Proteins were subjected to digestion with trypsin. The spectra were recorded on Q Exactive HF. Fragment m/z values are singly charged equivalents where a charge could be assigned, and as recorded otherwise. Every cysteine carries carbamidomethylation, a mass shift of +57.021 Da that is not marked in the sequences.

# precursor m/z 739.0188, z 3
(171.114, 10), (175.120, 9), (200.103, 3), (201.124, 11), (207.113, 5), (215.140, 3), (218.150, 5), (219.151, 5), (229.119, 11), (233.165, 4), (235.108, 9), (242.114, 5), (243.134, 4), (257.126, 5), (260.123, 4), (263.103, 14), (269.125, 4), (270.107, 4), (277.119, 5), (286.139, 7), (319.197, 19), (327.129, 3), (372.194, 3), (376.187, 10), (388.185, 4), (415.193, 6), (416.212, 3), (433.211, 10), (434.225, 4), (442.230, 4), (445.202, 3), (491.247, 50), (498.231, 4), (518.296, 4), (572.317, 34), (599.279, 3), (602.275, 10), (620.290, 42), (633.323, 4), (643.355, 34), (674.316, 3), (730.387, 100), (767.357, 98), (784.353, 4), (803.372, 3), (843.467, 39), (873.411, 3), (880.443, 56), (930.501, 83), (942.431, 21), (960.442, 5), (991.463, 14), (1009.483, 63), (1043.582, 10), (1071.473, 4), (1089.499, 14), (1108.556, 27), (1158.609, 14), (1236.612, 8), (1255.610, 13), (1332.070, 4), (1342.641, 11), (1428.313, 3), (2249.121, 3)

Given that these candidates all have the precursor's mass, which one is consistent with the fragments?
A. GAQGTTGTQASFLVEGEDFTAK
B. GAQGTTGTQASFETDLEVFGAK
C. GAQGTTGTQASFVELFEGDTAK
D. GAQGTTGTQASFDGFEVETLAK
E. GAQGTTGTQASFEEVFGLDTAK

The answer is C, GAQGTTGTQASFVELFEGDTAK. How many b and y ions does each candidate match? 12 for A, 9 for B, 16 for C, 9 for D and 11 for E.

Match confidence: very strong, 99%
Annotated peaks: 218.15: y2 | 319.20: y3 | 434.23: y4 | 491.25: y5 | 620.29: y6 | 767.36: y7 | 880.44: y8 | 1009.48: y9 | 1108.56: y10 | 1255.61: y11 | 1342.64: y12 | 257.13: b3 | 415.19: b5 | 674.32: b8 | 873.41: b10 | 960.44: b11 | 201.12: y2-NH3 | 416.21: y4-H2O | 602.28: y6-H2O | 991.46: y9-H2O | 498.23: b6-H2O | 784.35: b9-H2O | 942.43: b11-H2O | 1089.50: b12-H2O | 200.10: internal AQ | 207.11: internal SF-CO | 215.14: internal EL-CO | 229.12: internal VE | 235.11: internal SF | 242.11: internal GTT-H2O | 243.13: internal EL | 260.12: internal GTT | 277.12: internal FE | 376.19: internal FVE | 388.19: internal QGTT